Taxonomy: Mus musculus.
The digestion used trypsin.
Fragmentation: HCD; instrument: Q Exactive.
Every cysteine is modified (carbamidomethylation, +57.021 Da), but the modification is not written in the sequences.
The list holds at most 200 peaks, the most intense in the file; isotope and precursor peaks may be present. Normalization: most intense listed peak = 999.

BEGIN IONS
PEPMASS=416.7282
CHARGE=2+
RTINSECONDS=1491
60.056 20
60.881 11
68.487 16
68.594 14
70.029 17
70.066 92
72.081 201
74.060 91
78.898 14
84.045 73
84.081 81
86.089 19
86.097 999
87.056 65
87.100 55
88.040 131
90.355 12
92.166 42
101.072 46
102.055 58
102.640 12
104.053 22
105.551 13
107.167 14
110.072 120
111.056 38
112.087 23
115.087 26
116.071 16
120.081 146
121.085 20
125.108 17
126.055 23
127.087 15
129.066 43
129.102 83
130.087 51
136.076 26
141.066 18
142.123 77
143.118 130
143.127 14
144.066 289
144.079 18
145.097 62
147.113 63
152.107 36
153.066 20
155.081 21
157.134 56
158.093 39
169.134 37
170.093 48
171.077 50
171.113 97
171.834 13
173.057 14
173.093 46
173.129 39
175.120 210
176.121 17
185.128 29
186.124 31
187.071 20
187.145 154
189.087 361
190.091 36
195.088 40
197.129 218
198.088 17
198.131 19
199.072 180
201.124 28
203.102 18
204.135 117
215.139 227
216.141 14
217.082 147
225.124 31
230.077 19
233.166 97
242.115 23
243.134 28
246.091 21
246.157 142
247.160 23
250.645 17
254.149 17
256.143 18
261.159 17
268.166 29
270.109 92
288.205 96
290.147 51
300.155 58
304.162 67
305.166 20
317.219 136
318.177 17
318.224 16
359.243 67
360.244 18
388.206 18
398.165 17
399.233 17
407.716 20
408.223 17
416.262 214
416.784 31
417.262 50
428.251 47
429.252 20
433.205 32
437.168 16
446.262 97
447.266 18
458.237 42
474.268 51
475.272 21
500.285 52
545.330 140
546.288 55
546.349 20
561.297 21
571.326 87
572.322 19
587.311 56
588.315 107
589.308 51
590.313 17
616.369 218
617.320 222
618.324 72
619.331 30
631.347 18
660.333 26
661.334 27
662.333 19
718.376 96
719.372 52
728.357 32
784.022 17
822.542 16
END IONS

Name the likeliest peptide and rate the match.
DTAVELGK [confident, 99%]

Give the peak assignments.
ion	m/z
immonium V	72.081
immonium T	74.060
immonium E-H2O	84.045
immonium K-NH3	84.081
immonium L/I	86.097
immonium L/I iso1	87.100
a1	88.040
immonium E	102.055
y1-H2O	129.102
y1-NH3	130.087
y1	147.113
y2-H2O	186.124
a2	189.087
a2 iso1	190.091
b2-H2O	199.072
y2	204.135
b2	217.082
b3-H2O	270.109
int(AVE)	300.155
y3	317.219
y3 iso1	318.224
precursor-H2O++	407.716
y4-H2O	428.251
y4-H2O iso1	429.252
y4	446.262
y4 iso1	447.266
y5	545.330
y6	616.369

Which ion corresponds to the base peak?
The peak at m/z 86.097 is assigned to immonium L/I, which represents the immonium ion of leucine or isoleucine.

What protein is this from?
Microtubule-associated protein 1A (Map1a, Q9QYR6), residues 1404 to 1411.

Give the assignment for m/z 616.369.
The ion y6 gives the peak at m/z 616.369; it corresponds to the last 6 residues (AVELGK), charge 1+.